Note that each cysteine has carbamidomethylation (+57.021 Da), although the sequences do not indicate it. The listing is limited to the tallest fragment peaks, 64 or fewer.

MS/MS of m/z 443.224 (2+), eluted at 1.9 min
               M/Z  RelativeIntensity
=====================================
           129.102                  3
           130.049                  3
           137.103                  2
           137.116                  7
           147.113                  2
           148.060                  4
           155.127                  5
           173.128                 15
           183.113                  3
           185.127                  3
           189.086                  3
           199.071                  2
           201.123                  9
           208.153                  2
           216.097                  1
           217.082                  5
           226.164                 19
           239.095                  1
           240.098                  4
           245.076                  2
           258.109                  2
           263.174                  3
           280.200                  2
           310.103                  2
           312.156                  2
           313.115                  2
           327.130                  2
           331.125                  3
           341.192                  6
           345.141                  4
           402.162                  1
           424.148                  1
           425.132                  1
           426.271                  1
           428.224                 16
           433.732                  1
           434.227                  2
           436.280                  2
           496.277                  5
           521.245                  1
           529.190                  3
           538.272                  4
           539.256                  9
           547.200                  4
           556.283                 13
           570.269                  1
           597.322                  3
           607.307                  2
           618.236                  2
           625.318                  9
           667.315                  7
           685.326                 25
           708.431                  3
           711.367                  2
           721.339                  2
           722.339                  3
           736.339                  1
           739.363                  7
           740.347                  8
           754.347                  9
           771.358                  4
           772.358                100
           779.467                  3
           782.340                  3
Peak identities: 137.116 [y1-H2O], 155.127 [y1], 173.128 [a2], 183.113 [b2-H2O], 189.086 [int. SE-CO], 199.071 [int. SE-H2O], 201.123 [b2], 208.153 [y2-H2O], 216.097 [int. QS], 217.082 [int. SE], 226.164 [y2], 240.098 [int. EQ-H2O], 258.109 [int. EQ], 312.156 [b3-H2O], 313.115 [int. QSD-H2O], 327.130 [int. SEQ-H2O], 331.125 [int. QSD], 341.192 [y3], 345.141 [int. SEQ], 402.162 [int. QSDA], 428.224 [y4], 538.272 [y5-H2O], 539.256 [y5-NH3], 556.283 [y5], 667.315 [y6-H2O], 685.326 [y6], 754.347 [y7-H2O], 772.358 [y7]
Putative peptide: ISEQSDAK[Label:13C(6)15N(2)]
Probability correct: 99%
Elemental formula: C29[13C]6H60N8[15N]2O16; Cleavages seen: 7 of 7; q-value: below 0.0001; Taxon: Homo sapiens; Measured neutral mass: 884.433 Da; Order not shown by the fragments: none

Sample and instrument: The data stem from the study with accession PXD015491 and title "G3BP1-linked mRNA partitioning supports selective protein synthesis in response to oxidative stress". Derived from Homo sapiens. enzyme=trypsin. The measurements used Orbitrap Fusion Lumos as the mass spectrometer and HCD for fragmentation.